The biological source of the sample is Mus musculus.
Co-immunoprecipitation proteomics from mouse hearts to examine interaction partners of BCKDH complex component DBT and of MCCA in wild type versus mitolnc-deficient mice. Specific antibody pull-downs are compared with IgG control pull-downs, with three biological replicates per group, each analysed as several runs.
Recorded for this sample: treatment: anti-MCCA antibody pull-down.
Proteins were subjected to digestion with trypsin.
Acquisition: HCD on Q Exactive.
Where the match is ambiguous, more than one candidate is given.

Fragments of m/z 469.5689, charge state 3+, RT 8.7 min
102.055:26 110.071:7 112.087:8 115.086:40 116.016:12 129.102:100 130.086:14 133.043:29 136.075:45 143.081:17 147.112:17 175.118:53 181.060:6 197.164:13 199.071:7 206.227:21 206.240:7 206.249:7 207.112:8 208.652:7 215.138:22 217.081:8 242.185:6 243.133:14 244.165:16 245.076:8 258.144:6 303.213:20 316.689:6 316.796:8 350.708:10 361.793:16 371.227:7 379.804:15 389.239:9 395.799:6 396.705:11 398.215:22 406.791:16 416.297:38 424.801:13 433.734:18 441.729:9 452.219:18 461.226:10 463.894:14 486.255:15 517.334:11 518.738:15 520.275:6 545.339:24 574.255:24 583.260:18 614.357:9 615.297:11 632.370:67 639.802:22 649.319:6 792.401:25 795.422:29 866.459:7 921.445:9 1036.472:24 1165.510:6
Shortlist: {"KLEDEC[+57.0215]SELKR": "99%"}
Modifications: carbamidomethylation on C6 | Chemical formula: C57H99N17O22S | Theoretical neutral mass: 1405.6871 Da | Precursor error: -1.6 ppm | Explained intensity: 52% | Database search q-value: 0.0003 | Precursor neutral mass: 1405.685 Da
Identified fragments: immonium E at 102.055 | immonium R-17 at 112.087 | immonium C(cam) at 133.043 | y(1) at 175.118 | internal SE-18 at 199.071 | y(3)^2 at 208.652 | internal LE-28 at 215.138 | internal SE at 217.081 | b(2) at 242.185 | internal LE at 243.133 | internal ED at 245.076 | y(2) at 303.213 | y(5)^2 at 316.689 | b(3) at 371.227 | y(6)^2 at 396.705 | y(3) at 416.297 | y(7)-18^2 at 452.219 | y(7)^2 at 461.226 | p-17^3 at 463.894 | b(4) at 486.255 | y(8)^2 at 518.738 | y(4) at 545.339 | y(9)-18^2 at 574.255 | y(9)^2 at 583.260 | y(5)-18 at 614.357 | b(5) at 615.297 | y(5) at 632.370 | y(10)^2 at 639.802 | y(6) at 792.401 | y(7) at 921.445 | y(8) at 1036.472 | y(9) at 1165.510